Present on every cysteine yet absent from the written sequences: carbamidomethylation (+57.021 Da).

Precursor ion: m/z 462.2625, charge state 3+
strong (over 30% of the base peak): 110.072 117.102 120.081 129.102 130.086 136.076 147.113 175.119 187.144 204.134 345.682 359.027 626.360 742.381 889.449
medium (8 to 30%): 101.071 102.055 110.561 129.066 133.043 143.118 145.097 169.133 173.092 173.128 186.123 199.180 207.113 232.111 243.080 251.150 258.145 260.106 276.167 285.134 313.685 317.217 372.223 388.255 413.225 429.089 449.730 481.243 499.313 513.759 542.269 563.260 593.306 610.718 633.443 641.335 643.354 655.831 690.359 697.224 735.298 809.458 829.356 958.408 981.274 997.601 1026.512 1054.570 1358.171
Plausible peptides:
#1 VCQASRPVVALGK - 99%
PTMs: only the fixed ones
Calculated mass: 1383.7657 Da
Precursor mass error: +0.0 ppm
Share of listed intensity explained: 28%
Cleavages seen: 8 of 12
Measured neutral mass: 1383.766 Da
Order not shown by the fragments: A4-V8
Peak assignments:
imm. Q 101.071
y1-H2O 129.102
y1-NH3 130.086
imm. C(cam) 133.043
y1 147.113
y2-H2O 186.123
y2 204.134
a2 232.111
b2 260.106
y3 317.217
y4 388.255
b8^2 449.730
y10^2 499.313
y12^2 643.354
y10 997.601
Likely interfering peptide: AGGGIHFTVEHTR, 3+, precursor 461.24. Ions: b2 129.066, y1 175.119, y2 276.167, y3 413.225, y4 542.269, y5 641.335, y6 742.381, y7 889.449, y8 1026.512

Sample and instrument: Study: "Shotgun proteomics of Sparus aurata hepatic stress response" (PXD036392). Material from Sparus aurata was analysed. Experimental condition: material: liver; trial: overcrowding; time: 54 days. Proteins were subjected to digestion with trypsin. For these measurements the instrument was Q Exactive.